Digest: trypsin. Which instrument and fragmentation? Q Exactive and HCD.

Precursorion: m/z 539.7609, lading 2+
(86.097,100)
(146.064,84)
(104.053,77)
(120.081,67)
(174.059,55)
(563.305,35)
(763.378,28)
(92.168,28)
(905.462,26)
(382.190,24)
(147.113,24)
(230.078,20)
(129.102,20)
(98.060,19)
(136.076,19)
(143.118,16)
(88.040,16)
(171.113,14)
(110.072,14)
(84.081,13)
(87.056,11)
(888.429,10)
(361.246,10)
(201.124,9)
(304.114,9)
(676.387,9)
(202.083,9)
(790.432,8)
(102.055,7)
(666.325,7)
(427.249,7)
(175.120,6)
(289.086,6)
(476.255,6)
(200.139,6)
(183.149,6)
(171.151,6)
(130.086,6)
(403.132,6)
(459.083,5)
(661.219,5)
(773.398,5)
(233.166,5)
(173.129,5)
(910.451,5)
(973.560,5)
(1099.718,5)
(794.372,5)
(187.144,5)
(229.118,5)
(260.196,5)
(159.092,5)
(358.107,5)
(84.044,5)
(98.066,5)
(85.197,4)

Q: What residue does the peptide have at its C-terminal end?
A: K, that is, lysine.

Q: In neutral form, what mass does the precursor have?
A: 1077.507 Da, found by subtracting 1.00728 from the m/z and multiplying the difference by 2.

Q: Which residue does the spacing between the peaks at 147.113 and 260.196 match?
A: A residue mass of 113.084, that of leucine or isoleucine (L/I), matches the observed gap of 113.083.

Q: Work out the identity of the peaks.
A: 147.11 [y1 +K] | 260.20 [y2 +L] | 361.25 [y3 +T] | 563.31 [y5 +SD] | 676.39 [y6 +L] | 790.43 [y7 +N] | 905.46 [y8 +D] | 174.06 [b1 +(ac)-M] | 289.09 [b2 +D] | 403.13 [b3 +N] | 129.10 [y1-H2O] | 130.09 [y1-NH3] | 773.40 [y7-NH3] | 888.43 [y8-NH3] | 146.06 [a1] | 173.13 [internal-LS-CO] | 201.12 [internal-LS] | 202.08 [internal-DN-CO] | 230.08 [internal-DN] | 304.11 [internal-SDT] | 84.08 [K-NH3 immonium] | 86.10 [L/I immonium] | 87.06 [N immonium] | 88.04 [D immonium] | 104.05 [M immonium]

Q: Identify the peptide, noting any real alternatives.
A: (ac)-MDNLSDTLK
Reliability: 0.99
Competing matches: none found